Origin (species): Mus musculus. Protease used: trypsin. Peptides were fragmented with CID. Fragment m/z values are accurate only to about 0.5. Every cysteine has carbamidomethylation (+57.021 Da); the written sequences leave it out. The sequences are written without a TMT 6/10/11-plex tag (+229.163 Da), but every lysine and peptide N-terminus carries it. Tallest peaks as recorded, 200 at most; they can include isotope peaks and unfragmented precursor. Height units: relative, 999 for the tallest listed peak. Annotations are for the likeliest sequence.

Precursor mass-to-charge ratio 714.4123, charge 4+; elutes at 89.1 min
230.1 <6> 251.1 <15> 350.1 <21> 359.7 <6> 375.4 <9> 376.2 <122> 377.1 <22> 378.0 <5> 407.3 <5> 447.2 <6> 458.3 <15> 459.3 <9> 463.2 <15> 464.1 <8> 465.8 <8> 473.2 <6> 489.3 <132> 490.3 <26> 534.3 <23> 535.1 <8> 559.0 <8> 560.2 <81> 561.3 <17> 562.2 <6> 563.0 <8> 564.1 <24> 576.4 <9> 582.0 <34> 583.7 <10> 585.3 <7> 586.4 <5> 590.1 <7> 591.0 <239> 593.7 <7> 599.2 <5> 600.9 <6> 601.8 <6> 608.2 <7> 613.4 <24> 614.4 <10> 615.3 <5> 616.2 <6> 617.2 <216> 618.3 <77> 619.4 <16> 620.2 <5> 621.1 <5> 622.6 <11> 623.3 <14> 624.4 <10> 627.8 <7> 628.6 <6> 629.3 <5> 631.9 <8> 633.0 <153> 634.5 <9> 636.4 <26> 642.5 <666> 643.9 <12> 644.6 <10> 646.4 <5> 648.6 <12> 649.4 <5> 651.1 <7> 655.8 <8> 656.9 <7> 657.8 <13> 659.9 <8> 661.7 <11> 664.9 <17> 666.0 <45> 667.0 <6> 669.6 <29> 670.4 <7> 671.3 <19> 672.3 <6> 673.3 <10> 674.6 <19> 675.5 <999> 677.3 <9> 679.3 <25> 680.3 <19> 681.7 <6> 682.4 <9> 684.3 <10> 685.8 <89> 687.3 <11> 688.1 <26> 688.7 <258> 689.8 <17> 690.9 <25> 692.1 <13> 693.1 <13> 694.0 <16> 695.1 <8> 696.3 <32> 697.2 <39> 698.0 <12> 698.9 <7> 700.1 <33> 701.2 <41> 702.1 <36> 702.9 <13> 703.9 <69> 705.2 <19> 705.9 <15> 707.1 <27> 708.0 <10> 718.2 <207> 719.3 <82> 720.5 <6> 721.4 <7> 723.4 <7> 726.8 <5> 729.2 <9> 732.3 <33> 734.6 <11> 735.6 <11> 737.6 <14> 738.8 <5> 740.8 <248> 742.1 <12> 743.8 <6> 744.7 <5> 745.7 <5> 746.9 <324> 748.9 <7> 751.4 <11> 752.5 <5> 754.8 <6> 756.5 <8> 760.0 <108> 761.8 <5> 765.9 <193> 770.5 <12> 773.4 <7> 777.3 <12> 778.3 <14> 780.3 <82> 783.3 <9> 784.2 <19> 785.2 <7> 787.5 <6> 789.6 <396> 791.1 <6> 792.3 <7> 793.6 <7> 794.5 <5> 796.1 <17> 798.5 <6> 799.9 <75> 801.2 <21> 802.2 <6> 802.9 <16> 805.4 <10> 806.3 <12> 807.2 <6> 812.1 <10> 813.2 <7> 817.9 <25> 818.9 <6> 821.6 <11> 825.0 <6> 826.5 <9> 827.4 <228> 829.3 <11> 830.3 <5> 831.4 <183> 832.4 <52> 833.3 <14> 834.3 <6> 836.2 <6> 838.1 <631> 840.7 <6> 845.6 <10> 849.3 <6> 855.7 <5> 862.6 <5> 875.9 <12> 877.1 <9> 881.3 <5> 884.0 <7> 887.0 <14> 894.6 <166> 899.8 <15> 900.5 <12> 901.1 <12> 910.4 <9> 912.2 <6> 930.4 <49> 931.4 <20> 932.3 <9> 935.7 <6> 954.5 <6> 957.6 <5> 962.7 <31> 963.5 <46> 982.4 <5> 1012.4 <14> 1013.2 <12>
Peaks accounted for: 376.2 = y1, 377.1 = y1 13C, 489.3 = y2, 490.3 = y2 13C, 534.3 = y8++, 560.2 = y3, 561.3 = y3 13C, 591.0 = y9++, 617.2 = y4, 618.3 = y4 13C, 642.5 = b12+++, 675.5 = b13+++, 685.8 = y14+++, 718.2 = y5, 719.3 = y5 13C, 746.9 = b15+++, 765.9 = b16+++, 780.3 = b9++, 789.6 = b17+++, 827.4 = b18+++, 831.4 = y6, 832.4 = y6 13C, 838.1 = b10++ or y18+++, 894.6 = b11++, 930.4 = y7, 931.4 = y7 13C
Proposed peptide: LDLNDSKWEDIHVITGALK
Estimated probability: 99%
Mods: only the fixed ones
Calculated mass: 2853.6209 Da
Error: -0.3 ppm
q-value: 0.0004
Species: Mus musculus